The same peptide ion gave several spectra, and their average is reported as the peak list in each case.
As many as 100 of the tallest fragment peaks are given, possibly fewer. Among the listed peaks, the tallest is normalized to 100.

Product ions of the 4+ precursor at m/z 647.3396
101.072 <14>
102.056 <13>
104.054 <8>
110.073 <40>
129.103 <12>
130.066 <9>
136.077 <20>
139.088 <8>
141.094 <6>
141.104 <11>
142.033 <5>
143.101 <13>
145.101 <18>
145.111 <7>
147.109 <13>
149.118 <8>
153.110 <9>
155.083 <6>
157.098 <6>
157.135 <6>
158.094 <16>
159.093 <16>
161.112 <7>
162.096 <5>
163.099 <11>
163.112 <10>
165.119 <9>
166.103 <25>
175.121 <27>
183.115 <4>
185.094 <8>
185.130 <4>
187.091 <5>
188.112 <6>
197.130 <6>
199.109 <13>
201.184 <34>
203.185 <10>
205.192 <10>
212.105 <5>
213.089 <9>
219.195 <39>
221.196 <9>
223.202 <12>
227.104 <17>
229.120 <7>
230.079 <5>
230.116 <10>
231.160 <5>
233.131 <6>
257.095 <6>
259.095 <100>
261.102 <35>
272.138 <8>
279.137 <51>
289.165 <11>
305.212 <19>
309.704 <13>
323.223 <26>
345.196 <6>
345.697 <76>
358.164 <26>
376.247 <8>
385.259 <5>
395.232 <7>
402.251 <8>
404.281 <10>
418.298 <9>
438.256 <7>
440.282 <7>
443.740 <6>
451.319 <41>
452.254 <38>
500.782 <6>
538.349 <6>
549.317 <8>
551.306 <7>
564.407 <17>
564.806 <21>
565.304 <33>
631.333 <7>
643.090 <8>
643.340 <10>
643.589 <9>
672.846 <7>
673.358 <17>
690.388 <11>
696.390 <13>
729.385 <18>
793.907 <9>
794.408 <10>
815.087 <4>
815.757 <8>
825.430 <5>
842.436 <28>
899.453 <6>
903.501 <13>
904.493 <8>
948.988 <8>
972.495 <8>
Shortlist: {"[+304.2054]-RNDVNPEITDRFEFFIGGR": "99%"}
Modified residues: an iTRAQ 8-plex tag on the N-terminus; Molecular formula: C108[13C]7H176N33[15N]O34; Calculated mass: 2585.3293 Da; Share of listed intensity explained: 35%
Assignments:
y1	175.121
y3	289.165
y4	402.251
y5	549.317
y6	696.390
y7	825.430
y8	972.495
y9 2+	564.806
y11 2+	672.846
y12 2+	729.385
y13 2+	793.907
y14 2+	842.436
y15 2+	899.453
y16 2+	948.988
b1 2+	231.160
b3	690.388
b3 2+	345.697
b4 2+	395.232
b5	903.501
b5 2+	452.254
b6 2+	500.782
b7 2+	565.304
y1-NH3	158.094
y3-NH3	272.138
b3-NH3	673.358
b5-NH3 2+	443.740
precursor-NH3 4+	643.090
imm(E)	102.056
tag ion	305.212
precursor-NH3 4+ M+1	643.340
precursor-NH3 4+ M+2	643.589
y13 2+ M+1	794.408
b5 M+1	904.493

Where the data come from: Origin (species): Escherichia coli. Ion dissociation was performed by HCD.